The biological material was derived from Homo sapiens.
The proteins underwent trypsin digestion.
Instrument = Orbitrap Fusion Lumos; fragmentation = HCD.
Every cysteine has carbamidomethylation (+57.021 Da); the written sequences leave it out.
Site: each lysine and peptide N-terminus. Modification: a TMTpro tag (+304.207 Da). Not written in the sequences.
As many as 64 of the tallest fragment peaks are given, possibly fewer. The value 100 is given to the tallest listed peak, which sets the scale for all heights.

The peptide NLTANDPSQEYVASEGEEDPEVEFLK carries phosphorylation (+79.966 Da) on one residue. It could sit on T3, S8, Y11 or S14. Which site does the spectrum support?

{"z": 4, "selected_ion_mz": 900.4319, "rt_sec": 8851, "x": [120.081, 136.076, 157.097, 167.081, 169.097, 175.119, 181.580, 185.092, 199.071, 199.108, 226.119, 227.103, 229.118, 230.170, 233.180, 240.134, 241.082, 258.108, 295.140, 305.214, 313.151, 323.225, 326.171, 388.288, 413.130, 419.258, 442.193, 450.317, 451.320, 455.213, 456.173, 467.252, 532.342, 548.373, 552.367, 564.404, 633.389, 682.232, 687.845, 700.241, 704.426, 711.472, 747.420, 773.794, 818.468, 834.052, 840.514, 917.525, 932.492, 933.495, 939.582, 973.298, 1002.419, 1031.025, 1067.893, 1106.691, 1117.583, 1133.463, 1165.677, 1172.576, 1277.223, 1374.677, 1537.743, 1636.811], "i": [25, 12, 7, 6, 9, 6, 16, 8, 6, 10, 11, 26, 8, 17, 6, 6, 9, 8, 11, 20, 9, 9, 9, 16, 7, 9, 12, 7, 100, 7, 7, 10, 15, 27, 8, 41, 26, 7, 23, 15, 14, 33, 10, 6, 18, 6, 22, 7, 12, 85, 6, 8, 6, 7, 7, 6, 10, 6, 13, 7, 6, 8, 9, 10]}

It sits on S14: NLTANDPSQEYVAS(ph)EGEEDPEVEFLK. The modification must be on S14, not on Y11, to fit b11 at 1537.743 and b12 at 1636.811. S14, not S8, is consistent with b8 at 1117.583, b11 at 1537.743 and b12 at 1636.811. b3 at 633.389, b5 at 818.468 and b6 at 933.495: consistent with S14, not with T3.

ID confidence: 0.98
Peak annotations: 451.320: y1, 564.404: y2, 711.472: y3, 840.514: y4, 939.582: y5, 1165.677: y7, 419.258: b1, 532.342: b2, 633.389: b3, 704.426: b4, 818.468: b5, 933.495: b6, 1117.583: b8, 1374.677: b10, 1537.743: b11, 1636.811: b12, 157.097: internal PS-CO, 167.081: internal PS-H2O, 185.092: internal PS, 199.108: internal PE-CO, 227.103: internal PE, 229.118: internal EV, 258.108: internal QE, 295.140: internal PSQ-H2O, 313.151: internal PSQ, 326.171: internal PEV, 442.193: internal PSQE, 455.213: internal PEVE, 120.081: immonium F, 136.076: immonium Y, 305.214: tag ion